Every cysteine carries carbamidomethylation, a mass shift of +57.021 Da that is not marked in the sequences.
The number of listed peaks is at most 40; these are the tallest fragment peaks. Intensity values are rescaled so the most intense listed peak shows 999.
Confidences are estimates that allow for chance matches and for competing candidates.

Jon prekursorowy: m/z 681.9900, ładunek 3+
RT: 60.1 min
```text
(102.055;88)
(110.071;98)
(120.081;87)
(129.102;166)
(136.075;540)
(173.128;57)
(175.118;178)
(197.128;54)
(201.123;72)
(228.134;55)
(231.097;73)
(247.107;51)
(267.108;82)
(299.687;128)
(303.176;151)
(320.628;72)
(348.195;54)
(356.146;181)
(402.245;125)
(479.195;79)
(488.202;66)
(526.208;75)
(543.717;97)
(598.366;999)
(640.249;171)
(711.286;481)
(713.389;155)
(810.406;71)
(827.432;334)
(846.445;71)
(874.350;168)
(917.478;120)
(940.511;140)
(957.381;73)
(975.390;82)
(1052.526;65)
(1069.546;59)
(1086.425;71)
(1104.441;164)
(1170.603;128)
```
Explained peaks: 175.118 is y1; 303.176 is y2; 402.245 is y3; 598.366 is y5; 299.687 is y5²⁺; 713.389 is y6; 827.432 is y7; 940.511 is y8; 1069.546 is y9; 1170.603 is y10; 267.108 is b2; 526.208 is b4; 640.249 is b5; 320.628 is b5²⁺; 711.286 is b6; 356.146 is b6²⁺; 874.350 is b7; 975.390 is b8; 488.202 is b8²⁺; 1104.441 is b9; 348.195 is y6-H2O²⁺; 810.406 is y7-NH3; 1052.526 is y9-NH3; 957.381 is b8-H2O; 479.195 is b8-H2O²⁺; 1086.425 is b9-H2O; 543.717 is b9-H2O²⁺; 197.128 is int. PV; 228.134 is int. LN; 231.097 is int. TE; 102.055 is E immonium; 110.071 is H immonium; 136.075 is Y immonium
Hits:
* HEVCNAYTELNDPVVQR: 0.99
Calculated monoisotopic mass: 2042.9480 Da; Precursor mass error: +0.1 ppm; Explained intensity: 90%; Protein: Lysine--tRNA ligase (AXG93_1862s1350, A0A176W7Y4); Residues: 531-547; Observed mass: 2042.948 Da; Stretches of unproven order: H1-E2, V3-C4, P13-V14

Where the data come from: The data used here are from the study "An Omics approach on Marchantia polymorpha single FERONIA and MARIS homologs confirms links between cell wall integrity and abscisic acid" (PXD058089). Sample origin: Marchantia polymorpha. Experimental condition: run type: fraction series; material: thallus with rhizoids; pooled conditions: Tak-1, Tak-2, Mpfer-1, Mpmri-1; extract: strong cation exchange fractionation; fraction: SCX fraction 8. Enzyme: trypsin. Note that the data were acquired on Q Exactive Plus with HCD fragmentation.